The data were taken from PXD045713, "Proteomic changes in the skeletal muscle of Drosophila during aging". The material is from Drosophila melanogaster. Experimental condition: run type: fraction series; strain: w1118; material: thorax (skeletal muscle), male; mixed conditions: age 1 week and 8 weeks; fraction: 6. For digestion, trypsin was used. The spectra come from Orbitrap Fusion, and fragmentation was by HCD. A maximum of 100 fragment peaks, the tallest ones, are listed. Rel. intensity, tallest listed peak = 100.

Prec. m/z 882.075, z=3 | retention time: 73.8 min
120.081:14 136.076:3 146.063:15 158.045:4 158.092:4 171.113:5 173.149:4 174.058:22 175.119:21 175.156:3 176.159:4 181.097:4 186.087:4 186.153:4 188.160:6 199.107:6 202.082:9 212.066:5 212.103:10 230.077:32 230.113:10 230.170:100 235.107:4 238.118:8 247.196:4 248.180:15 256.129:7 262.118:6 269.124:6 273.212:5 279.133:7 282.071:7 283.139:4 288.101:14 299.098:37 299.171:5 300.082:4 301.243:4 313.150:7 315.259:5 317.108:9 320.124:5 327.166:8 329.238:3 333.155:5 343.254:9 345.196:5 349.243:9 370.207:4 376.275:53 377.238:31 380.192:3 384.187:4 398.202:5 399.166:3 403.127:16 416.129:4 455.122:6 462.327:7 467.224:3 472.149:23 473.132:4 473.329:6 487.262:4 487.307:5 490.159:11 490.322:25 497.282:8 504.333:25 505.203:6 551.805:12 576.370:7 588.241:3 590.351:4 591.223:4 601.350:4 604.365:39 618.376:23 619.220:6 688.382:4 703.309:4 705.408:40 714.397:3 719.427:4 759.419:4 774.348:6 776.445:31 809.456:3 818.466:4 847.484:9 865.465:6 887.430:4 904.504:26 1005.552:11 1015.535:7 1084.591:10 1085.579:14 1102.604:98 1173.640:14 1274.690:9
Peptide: [+42.0106]-MNDSFGDFNATQTAPTGAASNQK[+229.1629], near certain, 99%
Modifications: acetylation on the N-terminus and a TMT 6/10/11-plex tag on K23
Calculated monoisotopic mass: 2643.2074 Da
Bond coverage: 15 of 22
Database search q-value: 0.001
Precursor neutral mass: 2643.203 Da
Peak annotations: [(230.170, "intact tag"), (1102.604, "y9"), (376.275, "y1"), (705.408, "y4"), (299.098, "int NDS-H2O"), (230.077, "int ND"), (776.445, "y5"), (904.504, "y7"), (504.333, "y2"), (472.149, "b4-H2O"), (618.376, "y3"), (174.058, "b1"), (403.127, "b3"), (146.063, "a1"), (120.081, "Imm-F"), (1173.640, "y10"), (288.101, "b2"), (1085.579, "y9-NH3"), (551.805, "y9 2+"), (490.159, "b4"), (1005.552, "y8"), (212.103, "int TQ-H2O"), (1084.591, "y9-H2O"), (230.113, "int TQ"), (202.082, "int SN"), (317.108, "int NDS"), (1274.690, "y11"), (847.484, "y6"), (238.118, "int PTG-H2O"), (327.166, "int APTG"), (256.129, "int PTG"), (262.118, "int FN"), (199.107, "int PT"), (619.220, "b5-H2O"), (320.124, "int FGD"), (171.113, "int PT-CO"), (487.307, "y2-NH3"), (398.202, "int QTAP"), (333.155, "int FNA"), (158.092, "int NA-CO"), (186.087, "int NA"), (473.132, "b4-NH3"), (235.107, "int SF"), (688.382, "y4-NH3"), (181.097, "int PT-H2O"), (759.419, "y5-NH3"), (601.350, "y3-NH3")]